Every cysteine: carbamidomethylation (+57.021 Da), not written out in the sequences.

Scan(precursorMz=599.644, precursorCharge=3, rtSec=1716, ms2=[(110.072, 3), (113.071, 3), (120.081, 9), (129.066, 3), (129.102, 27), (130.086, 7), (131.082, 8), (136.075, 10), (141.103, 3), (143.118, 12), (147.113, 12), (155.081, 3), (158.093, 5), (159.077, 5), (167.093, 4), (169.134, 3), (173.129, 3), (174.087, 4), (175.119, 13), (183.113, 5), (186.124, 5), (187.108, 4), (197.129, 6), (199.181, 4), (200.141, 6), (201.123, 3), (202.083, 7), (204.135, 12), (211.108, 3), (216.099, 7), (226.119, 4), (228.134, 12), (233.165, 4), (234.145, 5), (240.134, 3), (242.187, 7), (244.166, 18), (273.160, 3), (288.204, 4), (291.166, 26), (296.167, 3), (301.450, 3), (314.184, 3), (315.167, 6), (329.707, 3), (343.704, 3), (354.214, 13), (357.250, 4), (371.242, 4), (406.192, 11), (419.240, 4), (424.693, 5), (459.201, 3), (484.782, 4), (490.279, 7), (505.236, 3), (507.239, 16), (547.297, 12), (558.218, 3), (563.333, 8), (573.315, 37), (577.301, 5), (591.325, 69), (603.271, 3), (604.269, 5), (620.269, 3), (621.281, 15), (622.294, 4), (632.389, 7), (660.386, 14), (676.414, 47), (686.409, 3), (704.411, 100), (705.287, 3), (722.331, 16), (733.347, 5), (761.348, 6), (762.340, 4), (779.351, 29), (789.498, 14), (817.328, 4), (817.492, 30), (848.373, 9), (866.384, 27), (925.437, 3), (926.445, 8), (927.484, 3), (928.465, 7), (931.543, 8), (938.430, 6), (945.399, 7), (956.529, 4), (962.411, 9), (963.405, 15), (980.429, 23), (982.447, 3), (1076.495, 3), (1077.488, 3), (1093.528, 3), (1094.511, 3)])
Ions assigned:
| m/z | ion |
|---|---|
| 120.08 | b2-NH3 2+ |
| 129.10 | y1-H2O |
| 130.09 | y1-NH3 |
| 131.08 | internal GT-CO |
| 136.08 | immonium Y |
| 147.11 | y1 |
| 159.08 | internal GT |
| 174.09 | internal NS-CO |
| 200.14 | internal LN-CO |
| 202.08 | internal NS |
| 216.10 | internal TN |
| 228.13 | internal LN |
| 234.15 | y2 |
| 273.16 | y3-H2O |
| 291.17 | y3 |
| 296.17 | b5 2+ |
| 315.17 | internal LNS |
| 343.70 | b6-H2O 2+ |
| 406.19 | y4 |
| 419.24 | b3 |
| 424.69 | y9-H2O 2+ |
| 490.28 | b4 |
| 507.24 | y5 |
| 563.33 | a5 |
| 573.32 | b5-H2O |
| 591.33 | b5 |
| 603.27 | y6-H2O |
| 621.28 | y6 |
| 676.41 | a6 |
| 686.41 | b6-H2O |
| 704.41 | b6 |
| 722.33 | y7 |
| 761.35 | y8-H2O |
| 779.35 | y8 |
| 789.50 | a7 |
| 817.49 | b7 |
| 848.37 | y9-H2O |
| 866.38 | y9 |
| 931.54 | b8 |
| 962.41 | y10-H2O |
| 963.41 | y10-NH3 |
| 980.43 | y10 |
| 1076.50 | y11-NH3 |
| 1093.53 | y11 |
Best candidate: RVYATILNSGTNTDGSK
Certainty: near certain, 99%
Modified residues: none; Theoretical neutral mass: 1795.9064 Da; Cleavages seen: 14 of 16; Protein: Fatty acid synthase (FASN, F7DDN1); Measured neutral mass: 1795.910 Da; Residues whose order the peaks leave open: R1-Y3

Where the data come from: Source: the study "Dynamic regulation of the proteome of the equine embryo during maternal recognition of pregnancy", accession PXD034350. The biological material was derived from Equus caballus. Sample conditions: material: embryo (conceptus). Proteins were digested with trypsin. The fragmentation method was HCD, and the measurements were made on Q Exactive HF.